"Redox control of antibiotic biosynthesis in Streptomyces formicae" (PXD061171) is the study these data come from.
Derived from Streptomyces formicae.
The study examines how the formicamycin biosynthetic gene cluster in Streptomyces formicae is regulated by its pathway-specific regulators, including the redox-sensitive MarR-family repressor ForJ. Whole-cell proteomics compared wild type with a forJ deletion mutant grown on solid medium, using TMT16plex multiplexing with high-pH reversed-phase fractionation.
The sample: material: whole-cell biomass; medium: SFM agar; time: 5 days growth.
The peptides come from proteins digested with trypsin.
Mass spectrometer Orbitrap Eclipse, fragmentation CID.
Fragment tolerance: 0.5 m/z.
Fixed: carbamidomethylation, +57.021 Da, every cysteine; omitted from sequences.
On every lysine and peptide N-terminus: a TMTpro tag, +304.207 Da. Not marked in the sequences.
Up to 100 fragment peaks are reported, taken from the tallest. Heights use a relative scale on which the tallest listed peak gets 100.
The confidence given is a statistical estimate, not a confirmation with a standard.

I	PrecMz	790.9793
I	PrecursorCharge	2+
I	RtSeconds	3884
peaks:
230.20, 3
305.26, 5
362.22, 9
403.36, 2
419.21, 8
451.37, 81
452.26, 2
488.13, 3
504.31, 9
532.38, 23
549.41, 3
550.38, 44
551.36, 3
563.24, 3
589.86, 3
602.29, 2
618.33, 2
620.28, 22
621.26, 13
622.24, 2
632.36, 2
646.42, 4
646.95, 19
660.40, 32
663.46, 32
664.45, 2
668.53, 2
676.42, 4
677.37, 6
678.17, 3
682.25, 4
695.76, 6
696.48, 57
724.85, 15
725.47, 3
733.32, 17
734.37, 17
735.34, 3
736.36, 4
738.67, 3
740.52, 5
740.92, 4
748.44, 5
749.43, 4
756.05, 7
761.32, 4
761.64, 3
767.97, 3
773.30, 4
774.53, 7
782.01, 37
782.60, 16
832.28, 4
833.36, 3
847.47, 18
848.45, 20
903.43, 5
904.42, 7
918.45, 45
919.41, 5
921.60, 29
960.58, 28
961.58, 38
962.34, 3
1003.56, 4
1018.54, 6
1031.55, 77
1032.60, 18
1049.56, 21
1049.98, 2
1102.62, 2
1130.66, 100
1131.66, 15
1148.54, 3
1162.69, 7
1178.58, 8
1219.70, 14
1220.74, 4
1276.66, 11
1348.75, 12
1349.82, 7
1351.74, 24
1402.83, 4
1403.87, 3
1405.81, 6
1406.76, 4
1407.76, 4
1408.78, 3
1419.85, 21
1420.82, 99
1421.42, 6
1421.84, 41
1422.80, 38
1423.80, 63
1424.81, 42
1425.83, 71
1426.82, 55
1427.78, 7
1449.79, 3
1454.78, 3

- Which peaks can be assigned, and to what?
  y1 451.37; y2 550.38; y3 663.46; y5 921.60; y6 1049.56; y7 1162.69; y8 1219.70; b1 362.22; b2 419.21; b3 532.38; b4 660.40; b6 918.45; b7 1031.55; b8 1130.66; y3-NH3 646.42; y4-H2O 774.53; a3 504.31; a4 632.36; a7 1003.56; a8 1102.62; p-H2O++ 782.01; y1 isotope 452.26; y2 isotope 551.36; y3 isotope 664.45; b6 isotope 919.41; b8 isotope 1131.66; y8 isotope 1220.74

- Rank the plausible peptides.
  GGLQEEIVK, 0.99